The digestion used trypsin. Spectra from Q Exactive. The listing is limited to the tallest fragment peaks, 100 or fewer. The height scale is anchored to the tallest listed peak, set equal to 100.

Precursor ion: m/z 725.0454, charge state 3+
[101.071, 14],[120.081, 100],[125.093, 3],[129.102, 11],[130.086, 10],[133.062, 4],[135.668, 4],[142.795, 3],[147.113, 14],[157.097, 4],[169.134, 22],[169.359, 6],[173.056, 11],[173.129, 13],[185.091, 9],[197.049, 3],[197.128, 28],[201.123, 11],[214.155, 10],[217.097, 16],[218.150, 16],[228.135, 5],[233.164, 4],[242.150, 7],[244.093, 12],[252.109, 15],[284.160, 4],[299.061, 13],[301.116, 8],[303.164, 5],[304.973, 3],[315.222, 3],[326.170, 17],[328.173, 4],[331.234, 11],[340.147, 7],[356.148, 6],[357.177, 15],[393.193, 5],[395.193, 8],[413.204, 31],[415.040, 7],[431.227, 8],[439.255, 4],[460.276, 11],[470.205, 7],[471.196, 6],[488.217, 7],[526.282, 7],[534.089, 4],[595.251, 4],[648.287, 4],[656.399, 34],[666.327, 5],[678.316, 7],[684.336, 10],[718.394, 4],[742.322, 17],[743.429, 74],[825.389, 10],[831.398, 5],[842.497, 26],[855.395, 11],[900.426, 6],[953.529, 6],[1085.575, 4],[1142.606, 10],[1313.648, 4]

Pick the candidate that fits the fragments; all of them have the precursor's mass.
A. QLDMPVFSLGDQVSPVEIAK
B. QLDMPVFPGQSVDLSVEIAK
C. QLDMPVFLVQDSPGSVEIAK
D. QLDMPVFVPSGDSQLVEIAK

The answer is A, QLDMPVFSLGDQVSPVEIAK. Matched b and y ions per candidate: 13 for A, 9 for B, 9 for C and 9 for D.

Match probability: 0.99
Identified fragments: {"y1": 147.113, "y2": 218.150, "y3": 331.234, "y4": 460.276, "y6": 656.399, "y7": 743.429, "y8": 842.497, "y10": 1085.575, "y11": 1142.606, "b2": 242.150, "b3": 357.177, "b4": 488.217, "b6": 684.336, "y1-H2O": 129.102, "y1-NH3": 130.086, "y2-NH3": 201.123, "y9-NH3": 953.529, "b3-NH3": 340.147, "b4-H2O": 470.205, "b4-NH3": 471.196, "b6-H2O": 666.327, "b8-H2O": 900.426, "a1": 101.071, "a2": 214.155, "internal-SP-CO": 157.097, "internal-PV-CO": 169.134, "internal-GD": 173.056, "internal-SP": 185.091, "internal-PV": 197.128, "internal-QV": 228.135, "internal-DQ": 244.093, "internal-VSP": 284.160, "internal-GDQ": 301.116, "internal-PVE": 326.170, "internal-SPVE": 413.204, "internal-PVFS": 431.227, "internal-PVEI": 439.255, "immonium F": 120.081}